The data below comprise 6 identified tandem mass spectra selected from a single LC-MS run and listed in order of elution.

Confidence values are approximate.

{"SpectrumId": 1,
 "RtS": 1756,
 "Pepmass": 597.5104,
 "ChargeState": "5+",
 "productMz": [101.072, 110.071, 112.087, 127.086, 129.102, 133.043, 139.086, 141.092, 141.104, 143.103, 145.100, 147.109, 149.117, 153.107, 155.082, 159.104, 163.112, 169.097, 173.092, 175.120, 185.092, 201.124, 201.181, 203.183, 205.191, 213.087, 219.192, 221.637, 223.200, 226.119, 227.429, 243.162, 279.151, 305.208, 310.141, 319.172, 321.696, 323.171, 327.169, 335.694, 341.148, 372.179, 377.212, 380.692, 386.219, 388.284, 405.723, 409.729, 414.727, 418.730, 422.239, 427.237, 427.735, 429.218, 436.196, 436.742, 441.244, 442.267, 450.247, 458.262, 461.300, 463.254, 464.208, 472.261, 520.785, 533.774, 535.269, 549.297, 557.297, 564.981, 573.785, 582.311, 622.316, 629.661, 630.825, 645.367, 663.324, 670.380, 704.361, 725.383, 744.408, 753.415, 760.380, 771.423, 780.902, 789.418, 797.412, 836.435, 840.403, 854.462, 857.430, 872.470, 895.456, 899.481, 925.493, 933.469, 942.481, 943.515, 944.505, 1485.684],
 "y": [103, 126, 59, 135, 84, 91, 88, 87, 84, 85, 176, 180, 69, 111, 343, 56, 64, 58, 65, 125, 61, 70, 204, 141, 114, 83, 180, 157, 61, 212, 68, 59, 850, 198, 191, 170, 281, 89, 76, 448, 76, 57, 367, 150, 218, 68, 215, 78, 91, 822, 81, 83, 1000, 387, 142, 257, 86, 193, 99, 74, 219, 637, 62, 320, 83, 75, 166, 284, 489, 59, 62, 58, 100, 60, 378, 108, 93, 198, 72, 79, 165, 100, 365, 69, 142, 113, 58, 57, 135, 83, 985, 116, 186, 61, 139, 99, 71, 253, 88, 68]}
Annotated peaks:
101.072	Q immonium
110.071	H immonium
112.087	R-NH3 immonium
127.086	int. PG-CO
133.043	C(cam) immonium
155.082	int. PG
169.097	int. AP
173.092	int. TA
175.120	y1
185.092	int. PD-CO
201.124	int. VT
213.087	int. PD
221.637	b1(2+)
226.119	int. PQ
279.151	b2(2+)
310.141	int. PPD
323.171	int. PPQ
335.694	b3(2+)
341.148	int. PDQ
372.179	y6-NH3(2+)
377.212	b4-H2O(2+)
380.692	y6(2+)
386.219	b4(2+)
422.239	int. PPQV
427.735	b5-H2O(2+)
429.218	y7(2+)
436.196	y3
436.742	b5(2+)
442.267	b1
463.254	b6-H2O(2+)
472.261	b6(2+)
520.785	b7(2+)
535.269	y4
549.297	b8(2+)
557.297	b2
629.661	y13(3+)
645.367	y8(2+)
663.324	y5
670.380	b3
725.383	y9(2+)
753.415	b4-H2O
760.380	y6
771.423	b4
780.902	y10-NH3(2+)
789.418	y10(2+)
840.403	y7-NH3
854.462	b5-H2O
857.430	y7
872.470	b5
895.456	y12(2+)
925.493	b6-H2O
933.469	int. PDQC[+57.0215]K[+304.2054]
943.515	b6
Best hit: [+304.2054]-HDITTAPGPPDQC[+57.0215]K[+304.2054]PPQVTC[+57.0215]R
Posterior probability: 99%
Close rivals: nothing close
Precursor neutral mass: 2982.516 Da

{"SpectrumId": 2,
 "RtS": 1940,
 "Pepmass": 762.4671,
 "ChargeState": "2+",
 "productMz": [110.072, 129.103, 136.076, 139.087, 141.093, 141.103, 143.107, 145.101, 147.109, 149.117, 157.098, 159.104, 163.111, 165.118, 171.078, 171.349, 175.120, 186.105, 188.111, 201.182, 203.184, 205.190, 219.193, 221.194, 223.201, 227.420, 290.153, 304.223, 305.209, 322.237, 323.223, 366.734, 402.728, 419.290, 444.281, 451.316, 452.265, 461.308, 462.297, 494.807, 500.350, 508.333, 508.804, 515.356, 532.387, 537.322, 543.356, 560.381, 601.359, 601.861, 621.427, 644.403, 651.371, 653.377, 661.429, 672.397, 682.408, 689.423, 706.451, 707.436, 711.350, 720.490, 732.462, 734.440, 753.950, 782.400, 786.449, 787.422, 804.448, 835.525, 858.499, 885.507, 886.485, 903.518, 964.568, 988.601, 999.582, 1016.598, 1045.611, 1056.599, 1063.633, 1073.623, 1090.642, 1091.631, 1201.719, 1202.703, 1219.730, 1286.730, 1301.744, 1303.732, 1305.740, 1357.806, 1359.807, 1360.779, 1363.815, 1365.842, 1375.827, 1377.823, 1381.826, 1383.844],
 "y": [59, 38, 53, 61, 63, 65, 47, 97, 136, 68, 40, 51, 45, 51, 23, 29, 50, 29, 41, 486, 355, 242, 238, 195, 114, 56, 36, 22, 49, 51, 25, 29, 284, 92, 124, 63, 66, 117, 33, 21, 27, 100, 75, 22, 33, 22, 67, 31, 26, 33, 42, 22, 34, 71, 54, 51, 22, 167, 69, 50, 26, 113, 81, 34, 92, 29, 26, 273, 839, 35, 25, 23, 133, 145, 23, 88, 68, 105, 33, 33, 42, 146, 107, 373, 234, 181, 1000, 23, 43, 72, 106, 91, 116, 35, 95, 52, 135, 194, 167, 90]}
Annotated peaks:
402.728	b4(2+)
451.316	y1
452.265	b5(2+)
461.308	b1
508.333	y2
508.804	b6(2+)
532.387	a2
537.322	b7(2+)
543.356	b2-NH3
560.381	b2
621.427	y3
661.429	a3
672.397	b3-NH3
689.423	b3
720.490	y4
753.950	prec-NH3(2+)
786.449	b4-H2O
787.422	b4-NH3
804.448	b4
835.525	y5
885.507	b5-H2O
886.485	b5-NH3
903.518	b5
964.568	y6
988.601	a6
999.582	b6-NH3
1016.598	b6
1045.611	y7-H2O
1056.599	b7-NH3
1063.633	y7
1073.623	b7
Best hit: [+304.2054]-RVEDVLGK[+304.2054]
Posterior probability: 99%
Close rivals: nothing close
Precursor neutral mass: 1522.920 Da

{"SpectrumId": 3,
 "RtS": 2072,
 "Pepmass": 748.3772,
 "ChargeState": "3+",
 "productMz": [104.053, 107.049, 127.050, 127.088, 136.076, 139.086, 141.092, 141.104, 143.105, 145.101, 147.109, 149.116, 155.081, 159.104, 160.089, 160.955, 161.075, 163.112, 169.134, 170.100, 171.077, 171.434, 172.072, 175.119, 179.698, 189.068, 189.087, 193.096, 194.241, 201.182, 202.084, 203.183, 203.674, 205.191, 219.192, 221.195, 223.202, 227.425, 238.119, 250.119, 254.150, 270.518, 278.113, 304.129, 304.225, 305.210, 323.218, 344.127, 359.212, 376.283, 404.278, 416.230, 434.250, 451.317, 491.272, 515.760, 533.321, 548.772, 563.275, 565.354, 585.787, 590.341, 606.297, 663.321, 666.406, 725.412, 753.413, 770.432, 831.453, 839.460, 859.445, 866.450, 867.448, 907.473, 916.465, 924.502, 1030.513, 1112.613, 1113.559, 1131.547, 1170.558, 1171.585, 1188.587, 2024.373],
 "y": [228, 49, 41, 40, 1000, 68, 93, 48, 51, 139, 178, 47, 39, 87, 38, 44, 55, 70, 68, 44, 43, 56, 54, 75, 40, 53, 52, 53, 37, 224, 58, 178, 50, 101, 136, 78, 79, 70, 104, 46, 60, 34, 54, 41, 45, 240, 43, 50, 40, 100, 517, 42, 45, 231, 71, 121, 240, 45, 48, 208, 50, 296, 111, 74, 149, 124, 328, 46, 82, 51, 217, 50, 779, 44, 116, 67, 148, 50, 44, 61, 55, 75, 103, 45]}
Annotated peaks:
104.053	M immonium
136.076	Y immonium
161.075	int. GM-CO
171.077	int. ST-H2O
172.072	int. GN
189.068	int. GM
189.087	int. ST
250.119	int. YN-CO
278.113	int. YN
305.210	whole tag
376.283	a1
404.278	b1
434.250	y5(2+)
451.317	y1
533.321	b2
565.354	y2
590.341	b3
666.406	y3
725.412	a4
753.413	b4
867.448	b5
907.473	y6-NH3
924.502	y6
1030.513	b6
1113.559	b7-H2O
1131.547	b7
1170.558	b8-H2O
1188.587	b8
Best hit: [+304.2054]-VEGYNYTGMGNSTNK[+304.2054]
Posterior probability: 99%
Close rivals: nothing close
Precursor neutral mass: 2242.110 Da

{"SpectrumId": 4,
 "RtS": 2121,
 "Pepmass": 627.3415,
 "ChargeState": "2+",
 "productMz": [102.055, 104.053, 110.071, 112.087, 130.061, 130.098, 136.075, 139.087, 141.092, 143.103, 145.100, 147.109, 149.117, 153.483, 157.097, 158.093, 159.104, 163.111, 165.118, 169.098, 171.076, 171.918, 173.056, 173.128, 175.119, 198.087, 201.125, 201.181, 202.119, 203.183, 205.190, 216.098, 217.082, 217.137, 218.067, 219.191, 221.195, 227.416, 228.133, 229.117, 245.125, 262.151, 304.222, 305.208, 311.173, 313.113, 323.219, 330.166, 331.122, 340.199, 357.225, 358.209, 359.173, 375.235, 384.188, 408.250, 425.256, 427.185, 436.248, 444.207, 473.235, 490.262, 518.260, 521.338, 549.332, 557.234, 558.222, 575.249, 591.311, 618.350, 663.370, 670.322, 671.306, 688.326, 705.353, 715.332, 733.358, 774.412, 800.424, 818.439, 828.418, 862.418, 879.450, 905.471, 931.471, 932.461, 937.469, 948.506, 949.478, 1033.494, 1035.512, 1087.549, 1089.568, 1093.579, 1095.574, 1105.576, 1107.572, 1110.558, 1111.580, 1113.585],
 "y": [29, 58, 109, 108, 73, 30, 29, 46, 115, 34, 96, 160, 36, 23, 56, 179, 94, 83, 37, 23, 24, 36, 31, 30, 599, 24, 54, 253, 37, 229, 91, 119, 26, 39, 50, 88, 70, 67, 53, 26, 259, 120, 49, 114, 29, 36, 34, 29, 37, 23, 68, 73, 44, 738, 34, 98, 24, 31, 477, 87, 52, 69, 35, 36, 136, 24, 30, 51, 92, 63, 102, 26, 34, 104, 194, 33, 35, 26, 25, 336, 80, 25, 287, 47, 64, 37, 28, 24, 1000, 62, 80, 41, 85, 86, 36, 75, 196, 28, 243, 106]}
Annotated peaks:
104.053	M immonium
112.087	R-NH3 immonium
158.093	y1-NH3
173.128	int. LS-CO
175.119	y1
198.087	int. NT-H2O
201.125	int. LS
216.098	int. NT
217.082	int. TD
228.133	int. LN
229.117	int. DL
245.125	y2-NH3
262.151	y2
330.166	int. TDL
357.225	y3-H2O
358.209	y3-NH3
375.235	y3
436.248	b1
444.207	int. LNTD
473.235	y4-NH3
490.262	y4
521.338	a2
549.332	b2
591.311	y5
688.326	y6-NH3
705.353	y6
800.424	y7-H2O
818.439	y7
879.450	b5
Best hit: [+304.2054]-MLNTDLSR
Posterior probability: 99%
Close rivals: nothing close
Precursor neutral mass: 1252.668 Da

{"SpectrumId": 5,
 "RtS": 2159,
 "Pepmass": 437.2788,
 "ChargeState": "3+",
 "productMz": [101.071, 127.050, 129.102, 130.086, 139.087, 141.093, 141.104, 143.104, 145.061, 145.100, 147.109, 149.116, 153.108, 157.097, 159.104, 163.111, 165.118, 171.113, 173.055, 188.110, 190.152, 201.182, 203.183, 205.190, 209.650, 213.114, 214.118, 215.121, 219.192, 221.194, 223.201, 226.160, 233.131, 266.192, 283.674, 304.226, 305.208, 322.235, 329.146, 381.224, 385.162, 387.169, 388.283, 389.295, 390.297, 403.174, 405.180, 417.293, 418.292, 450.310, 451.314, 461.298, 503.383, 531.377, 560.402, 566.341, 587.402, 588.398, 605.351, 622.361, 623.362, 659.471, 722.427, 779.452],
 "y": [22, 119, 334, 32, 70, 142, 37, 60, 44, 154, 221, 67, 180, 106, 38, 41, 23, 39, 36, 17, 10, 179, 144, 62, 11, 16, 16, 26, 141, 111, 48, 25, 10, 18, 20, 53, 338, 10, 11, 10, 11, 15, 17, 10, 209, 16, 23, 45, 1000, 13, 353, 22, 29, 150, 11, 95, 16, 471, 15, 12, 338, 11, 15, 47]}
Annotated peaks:
129.102	int. GV-CO
145.061	int. GD-CO
157.097	int. GV
171.113	int. IG
173.055	int. GD
214.118	int. GVG
226.160	y1(2+)
283.674	y2(2+)
305.208	whole tag
329.146	int. GVGD
381.224	y5-H2O(2+)
390.297	a1
418.292	b1
451.314	y1
503.383	a2
531.377	b2
560.402	a3
566.341	y2
588.398	b3
605.351	y3-H2O
623.362	y3
722.427	y4
779.452	y5
Best hit: [+304.2054]-IIGVGDK[+304.2054]
Posterior probability: 99%
Close rivals: nothing close
Precursor neutral mass: 1308.815 Da

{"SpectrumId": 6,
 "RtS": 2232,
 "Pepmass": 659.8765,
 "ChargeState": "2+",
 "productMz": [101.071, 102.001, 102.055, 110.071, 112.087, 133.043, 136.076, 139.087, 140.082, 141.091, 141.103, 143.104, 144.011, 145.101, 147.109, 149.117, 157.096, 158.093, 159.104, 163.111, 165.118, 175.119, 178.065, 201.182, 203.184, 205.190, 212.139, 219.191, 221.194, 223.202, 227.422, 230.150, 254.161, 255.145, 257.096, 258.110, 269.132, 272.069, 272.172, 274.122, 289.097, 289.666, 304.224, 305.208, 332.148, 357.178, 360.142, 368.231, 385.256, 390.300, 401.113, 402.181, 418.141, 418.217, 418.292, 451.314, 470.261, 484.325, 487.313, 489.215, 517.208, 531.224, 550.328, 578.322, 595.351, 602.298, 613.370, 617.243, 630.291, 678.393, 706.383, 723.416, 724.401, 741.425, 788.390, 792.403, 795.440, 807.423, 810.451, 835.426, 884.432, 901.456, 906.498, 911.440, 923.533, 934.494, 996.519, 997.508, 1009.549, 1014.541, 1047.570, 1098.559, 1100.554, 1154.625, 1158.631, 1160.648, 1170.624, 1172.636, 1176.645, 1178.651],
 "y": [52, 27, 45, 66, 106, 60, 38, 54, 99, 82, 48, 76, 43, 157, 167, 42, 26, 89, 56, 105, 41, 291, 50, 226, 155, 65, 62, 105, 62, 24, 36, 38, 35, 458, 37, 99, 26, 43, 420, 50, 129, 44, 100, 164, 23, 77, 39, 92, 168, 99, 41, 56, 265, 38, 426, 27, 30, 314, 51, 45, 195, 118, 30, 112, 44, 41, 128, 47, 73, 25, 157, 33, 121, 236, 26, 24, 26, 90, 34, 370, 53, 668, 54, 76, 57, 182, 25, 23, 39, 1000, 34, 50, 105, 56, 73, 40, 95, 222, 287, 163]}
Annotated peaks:
101.071	Q immonium
102.055	E immonium
112.087	R-NH3 immonium
133.043	C(cam) immonium
158.093	y1-NH3
175.119	y1
254.161	y2-H2O
255.145	y2-NH3
258.110	int. QE
272.172	y2
289.097	int. C[+57.0215]Q
357.178	int. QEV
368.231	y3-NH3
385.256	y3
390.300	a1
418.141	int. C[+57.0215]QE
418.292	b1
470.261	int. QEVL
484.325	y4
517.208	int. C[+57.0215]QEV
550.328	a2
578.322	b2
595.351	y5-H2O
613.370	y5
678.393	a3
706.383	b3
723.416	y6-H2O
724.401	y6-NH3
741.425	y6
835.426	b4
884.432	y7-NH3
901.456	y7
906.498	a5
934.494	b5
1047.570	b6
Best hit: [+304.2054]-IC[+57.0215]QEVLPR
Posterior probability: 99%
Close rivals: nothing close
Precursor neutral mass: 1317.738 Da

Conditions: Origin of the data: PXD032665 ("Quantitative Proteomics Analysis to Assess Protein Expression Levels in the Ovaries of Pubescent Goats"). The sample under study is from Capra hircus. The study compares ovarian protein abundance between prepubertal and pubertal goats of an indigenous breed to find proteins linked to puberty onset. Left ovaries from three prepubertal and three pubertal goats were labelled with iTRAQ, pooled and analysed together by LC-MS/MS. The protein sample was treated with trypsin for digestion. Instrument | Q Exactive HF.